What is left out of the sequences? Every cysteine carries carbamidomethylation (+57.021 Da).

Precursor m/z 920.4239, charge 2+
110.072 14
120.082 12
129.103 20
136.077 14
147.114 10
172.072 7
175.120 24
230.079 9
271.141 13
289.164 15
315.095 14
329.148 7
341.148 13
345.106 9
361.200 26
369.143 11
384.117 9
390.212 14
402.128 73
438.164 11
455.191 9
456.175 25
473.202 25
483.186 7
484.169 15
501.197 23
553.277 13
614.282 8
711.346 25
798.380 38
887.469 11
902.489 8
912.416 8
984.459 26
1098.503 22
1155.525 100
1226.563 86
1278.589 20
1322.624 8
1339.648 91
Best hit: DDNGVLAGNWSGTYTGGR - 99%
Mods: none
Elemental formula: C77H114N24O29
Monoisotopic mass: 1838.8184 Da
Precursor mass error: +8.1 ppm
Protein match: Protein-glutamine gamma-glutamyltransferase E (TGM3, Q08188)
Position in protein: 228-245
Species: Homo sapiens
Order taken from the database: D1-N3, G12-T13
Peak labels:
y1: 175.120
y3: 289.164
y4: 390.212
y5: 553.277
y7: 711.346
y8: 798.380
y9: 984.459
y10: 1098.503
y11: 1155.525
y12: 1226.563
y13: 1339.648
b3: 345.106
b4: 402.128
b5: 501.197
b6: 614.282
y13-NH3: 1322.624
b4-H2O: 384.117
b5-H2O: 483.186
b5-NH3: 484.169
a5: 473.202
internal-NG: 172.072
internal-DN: 230.079
internal-NGV: 271.141
Y immonium: 136.077

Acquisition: Sample from Homo sapiens. Conditions of this sample: material: saliva; clinical group: healthy; fraction: 4. The peptide ions were fragmented by HCD.